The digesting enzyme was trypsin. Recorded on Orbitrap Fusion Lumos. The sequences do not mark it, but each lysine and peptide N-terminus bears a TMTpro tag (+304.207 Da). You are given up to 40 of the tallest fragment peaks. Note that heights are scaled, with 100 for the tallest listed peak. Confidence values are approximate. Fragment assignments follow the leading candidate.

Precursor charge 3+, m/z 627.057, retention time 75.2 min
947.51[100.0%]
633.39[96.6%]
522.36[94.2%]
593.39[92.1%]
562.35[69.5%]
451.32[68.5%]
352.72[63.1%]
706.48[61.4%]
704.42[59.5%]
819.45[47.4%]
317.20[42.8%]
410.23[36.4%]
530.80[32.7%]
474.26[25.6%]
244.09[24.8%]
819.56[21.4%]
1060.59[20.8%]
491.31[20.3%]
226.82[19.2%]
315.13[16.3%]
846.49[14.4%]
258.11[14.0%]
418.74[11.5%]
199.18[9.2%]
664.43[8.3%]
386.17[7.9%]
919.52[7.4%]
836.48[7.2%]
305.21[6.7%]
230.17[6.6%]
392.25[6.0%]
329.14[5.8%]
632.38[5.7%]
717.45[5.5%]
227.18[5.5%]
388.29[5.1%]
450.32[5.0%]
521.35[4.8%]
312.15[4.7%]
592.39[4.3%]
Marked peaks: 451.32 y1+ +K; 522.36 y2+ +A; 593.39 y3+ +A; 706.48 y4+ +I; 819.56 y5+ +I; 392.25 b1+ +S; 491.31 b2+ +V; 562.35 b3+ +A; 633.39 b4+ +A; 704.42 b5+ +A; 819.45 b6+ +D; 947.51 b7+ +Q; 1060.59 b8+ +I; 919.52 a7+; 199.18 int II-CO; 227.18 int II; 244.09 int DQ; 258.11 int AAD; 315.13 int ADQ; 329.14 int AAAD; 386.17 int AADQ; 305.21 intact tag
ID: SVAAADQIIIAAK - high, 99%
Formula: C72[13C]14H149N17[15N]4O24; Calculated mass: 1878.1435 Da; Intensity explained: 74%; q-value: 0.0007; Source protein: CDP-diacylglycerol--glycerol-3-phosphate 3-phosphatidyltransferase (pgsA, Q6MLT8); Protein's organism: Bdellovibrio bacteriovorus